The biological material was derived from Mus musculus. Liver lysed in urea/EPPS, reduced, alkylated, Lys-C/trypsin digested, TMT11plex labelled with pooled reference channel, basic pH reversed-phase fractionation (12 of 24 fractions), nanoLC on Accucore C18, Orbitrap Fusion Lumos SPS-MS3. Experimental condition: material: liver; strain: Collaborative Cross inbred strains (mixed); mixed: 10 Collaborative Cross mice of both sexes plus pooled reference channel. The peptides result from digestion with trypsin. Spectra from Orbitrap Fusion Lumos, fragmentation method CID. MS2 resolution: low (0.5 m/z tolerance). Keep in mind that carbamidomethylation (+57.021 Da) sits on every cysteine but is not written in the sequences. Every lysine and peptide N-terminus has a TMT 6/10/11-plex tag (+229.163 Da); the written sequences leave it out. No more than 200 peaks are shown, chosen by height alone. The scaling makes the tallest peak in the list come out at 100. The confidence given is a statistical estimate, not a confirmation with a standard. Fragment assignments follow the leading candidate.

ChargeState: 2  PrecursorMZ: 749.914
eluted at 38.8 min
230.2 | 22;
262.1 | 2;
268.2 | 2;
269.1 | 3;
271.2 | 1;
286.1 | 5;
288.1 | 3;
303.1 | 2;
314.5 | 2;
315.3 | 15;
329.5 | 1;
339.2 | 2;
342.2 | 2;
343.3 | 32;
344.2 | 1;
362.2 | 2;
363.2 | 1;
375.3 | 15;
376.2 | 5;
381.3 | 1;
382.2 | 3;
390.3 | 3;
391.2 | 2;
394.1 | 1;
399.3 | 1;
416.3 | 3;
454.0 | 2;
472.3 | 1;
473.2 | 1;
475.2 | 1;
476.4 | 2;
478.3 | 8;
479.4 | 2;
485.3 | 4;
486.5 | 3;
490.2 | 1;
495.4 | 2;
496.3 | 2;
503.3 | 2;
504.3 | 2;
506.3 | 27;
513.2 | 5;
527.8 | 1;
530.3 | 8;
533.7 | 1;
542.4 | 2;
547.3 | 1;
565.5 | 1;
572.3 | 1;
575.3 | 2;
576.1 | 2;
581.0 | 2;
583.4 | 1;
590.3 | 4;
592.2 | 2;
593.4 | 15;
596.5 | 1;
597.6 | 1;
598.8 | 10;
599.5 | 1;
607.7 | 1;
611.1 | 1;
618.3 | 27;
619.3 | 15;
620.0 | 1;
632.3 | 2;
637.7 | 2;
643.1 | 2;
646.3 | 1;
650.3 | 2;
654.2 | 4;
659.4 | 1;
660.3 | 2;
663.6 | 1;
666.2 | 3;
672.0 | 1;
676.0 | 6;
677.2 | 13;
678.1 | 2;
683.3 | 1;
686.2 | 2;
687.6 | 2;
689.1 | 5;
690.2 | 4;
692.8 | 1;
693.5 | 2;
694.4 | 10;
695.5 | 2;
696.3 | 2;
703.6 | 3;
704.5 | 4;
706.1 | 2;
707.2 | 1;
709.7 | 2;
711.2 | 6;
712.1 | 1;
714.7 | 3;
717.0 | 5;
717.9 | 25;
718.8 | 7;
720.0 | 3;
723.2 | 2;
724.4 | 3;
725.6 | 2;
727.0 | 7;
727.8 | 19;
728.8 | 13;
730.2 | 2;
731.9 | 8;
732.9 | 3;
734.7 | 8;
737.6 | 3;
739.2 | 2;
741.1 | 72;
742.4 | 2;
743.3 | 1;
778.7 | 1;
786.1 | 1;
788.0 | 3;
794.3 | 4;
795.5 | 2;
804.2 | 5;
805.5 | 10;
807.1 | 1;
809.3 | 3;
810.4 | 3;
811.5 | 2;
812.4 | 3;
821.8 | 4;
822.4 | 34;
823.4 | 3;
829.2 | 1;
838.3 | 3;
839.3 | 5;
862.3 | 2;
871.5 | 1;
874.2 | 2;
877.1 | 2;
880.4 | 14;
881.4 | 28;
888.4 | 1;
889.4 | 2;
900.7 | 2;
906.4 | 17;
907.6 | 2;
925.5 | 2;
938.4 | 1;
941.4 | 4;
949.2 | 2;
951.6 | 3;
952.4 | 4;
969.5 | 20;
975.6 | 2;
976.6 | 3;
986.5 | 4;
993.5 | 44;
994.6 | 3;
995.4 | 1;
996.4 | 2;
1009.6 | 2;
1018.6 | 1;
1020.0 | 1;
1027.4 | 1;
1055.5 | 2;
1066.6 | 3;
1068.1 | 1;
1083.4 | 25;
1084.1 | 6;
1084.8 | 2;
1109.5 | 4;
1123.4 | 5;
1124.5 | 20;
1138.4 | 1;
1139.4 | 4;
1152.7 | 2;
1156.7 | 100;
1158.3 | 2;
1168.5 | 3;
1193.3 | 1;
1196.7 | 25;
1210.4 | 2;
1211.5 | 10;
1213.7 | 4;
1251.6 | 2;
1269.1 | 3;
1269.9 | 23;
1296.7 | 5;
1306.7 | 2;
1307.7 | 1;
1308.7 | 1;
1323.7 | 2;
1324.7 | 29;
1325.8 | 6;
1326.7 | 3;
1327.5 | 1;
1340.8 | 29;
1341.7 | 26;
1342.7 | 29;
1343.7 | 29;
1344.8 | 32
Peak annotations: 416.3: y3 +LQR | 530.3: y4 +N | 677.2: y5 +F | 805.5: y6 +Q | 906.4: y7 +T | 993.5: y8 +S | 1156.7: y9 +Y | 343.3: b1 +L | 506.3: b2 +Y | 593.4: b3 +S | 694.4: b4 +T | 822.4: b5 +Q | 969.5: b6 +F | 1083.4: b7 +N | 1196.7: b8 +L | 1324.7: b9 +Q | 286.1: y2-NH3 | 513.2: y4-NH3 | 976.6: y8-NH3 | 575.3: b3-H2O | 951.6: b6-H2O | 952.4: b6-NH3 | 1066.6: b7-NH3 | 315.3: a1 | 478.3: a2 | 741.1: precursor-H2O++ | 678.1: y5 isotope | 695.5: b4 isotope | 823.4: b5 isotope | 907.6: y7 isotope | 994.6: y8 isotope | 1325.8: b9 isotope
Peptide call: LYSTQFNLQR
Certainty: very strong, 99%
PTMs: only the fixed ones
Molecular formula: C65[13C]4H108N17[15N]O19
Calculated mass: 1497.8143 Da
Intensity explained: 43%
Bonds covered: 9 of 9
Protein's organism: Mus musculus
Precursor neutral mass: 1497.813 Da